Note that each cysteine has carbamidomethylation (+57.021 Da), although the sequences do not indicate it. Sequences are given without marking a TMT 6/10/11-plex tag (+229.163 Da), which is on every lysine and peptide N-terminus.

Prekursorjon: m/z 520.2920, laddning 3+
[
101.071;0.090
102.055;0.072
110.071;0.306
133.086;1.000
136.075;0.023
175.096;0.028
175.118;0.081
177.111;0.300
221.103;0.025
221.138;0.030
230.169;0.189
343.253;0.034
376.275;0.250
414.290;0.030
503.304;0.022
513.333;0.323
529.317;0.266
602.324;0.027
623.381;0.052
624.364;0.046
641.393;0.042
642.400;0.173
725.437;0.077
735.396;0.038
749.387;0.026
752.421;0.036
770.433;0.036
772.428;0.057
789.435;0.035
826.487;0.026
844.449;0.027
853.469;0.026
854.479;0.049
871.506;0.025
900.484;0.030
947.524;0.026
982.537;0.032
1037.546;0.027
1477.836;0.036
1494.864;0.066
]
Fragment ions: 376.28 (y1 +K), 513.33 (y2 +H), 641.39 (y3 +Q), 770.43 (y4 +E), 343.25 (b1 +L), 414.29 (b2 +A), 529.32 (b3 +D), 642.40 (b4 +L), 789.44 (b5 +M[+15.9949]), 623.38 (y3-H2O), 624.36 (y3-NH3), 752.42 (y4-H2O), 853.47 (y5-CH4SO), 725.44 (b5-CH4SO), 854.48 (b6-CH4SO), 982.54 (b7-CH4SO), 101.07 (immonium Q), 102.06 (immonium E), 110.07 (immonium H), 230.17 (intact tag)
Assignment: LADLM[+15.9949]EQHK (prob. 0.99)
Elemental formula: C62[13C]8H117N15[15N]2O20S; Monoisotopic mass: 1557.8591 Da; Error: -3.1 ppm; Intensity explained: 53%; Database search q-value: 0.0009; Organism: Nematostella vectensis; Order taken from the database: none

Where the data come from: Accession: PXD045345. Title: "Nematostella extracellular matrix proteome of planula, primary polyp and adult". Origin (species): Nematostella vectensis. The sample: material: decellularized mesoglea (extracellular matrix). Enzyme: trypsin. Which instrument? Q Exactive.